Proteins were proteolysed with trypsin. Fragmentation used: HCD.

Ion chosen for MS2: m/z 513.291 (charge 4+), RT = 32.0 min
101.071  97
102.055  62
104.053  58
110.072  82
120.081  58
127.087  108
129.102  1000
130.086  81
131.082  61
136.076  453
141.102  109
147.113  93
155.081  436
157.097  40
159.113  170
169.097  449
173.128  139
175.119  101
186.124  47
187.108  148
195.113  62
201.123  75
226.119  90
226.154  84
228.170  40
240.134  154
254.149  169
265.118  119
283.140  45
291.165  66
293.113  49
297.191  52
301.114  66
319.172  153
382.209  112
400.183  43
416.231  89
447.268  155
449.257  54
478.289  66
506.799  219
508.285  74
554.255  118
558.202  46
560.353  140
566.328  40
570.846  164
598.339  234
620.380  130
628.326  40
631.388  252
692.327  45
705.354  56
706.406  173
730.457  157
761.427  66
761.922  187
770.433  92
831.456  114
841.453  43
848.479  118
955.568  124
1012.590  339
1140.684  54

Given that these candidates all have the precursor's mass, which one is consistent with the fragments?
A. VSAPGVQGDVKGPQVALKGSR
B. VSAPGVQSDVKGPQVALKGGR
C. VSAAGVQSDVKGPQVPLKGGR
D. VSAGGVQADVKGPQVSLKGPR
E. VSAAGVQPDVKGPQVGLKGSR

The answer is A. Count the b and y ions that match: 18 for A, 6 for B, 3 for C, 3 for D and 6 for E.

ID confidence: almost certain
Fragment ions:
mz,ion
175.119,y(1) +R
319.172,y(3) +GS
447.268,y(4) +K
560.353,y(5) +L
631.388,y(6) +A
730.457,y(7) +V
955.568,y(9) +PQ
478.289,y(9)^2+
1012.590,y(10) +G
506.799,y(10)^2+
1140.684,y(11) +K
570.846,y(11)^2+
620.380,y(12)^2+ +V
706.406,y(14)^2+ +GD
770.433,y(15)^2+ +Q
848.479,y(17)^2+ +GV
598.339,y(18)^3+ +P
187.108,b(2) +VS
761.427,y(15)-H2O^2+
761.922,y(15)-NH3^2+
169.097,b(2)-H2O
240.134,b(3)-H2O
159.113,a(2)
127.087,PG-CO internal
129.102,GV-CO internal
155.081,PG internal
157.097,GV internal
186.124,KG internal
226.119,PQ internal
228.170,VK internal
254.149,PGV internal
283.140,GPQ internal
301.114,QGD internal
382.209,PGVQ internal
400.183,VQGD internal
554.255,PGVQGD internal
101.071,immonium Q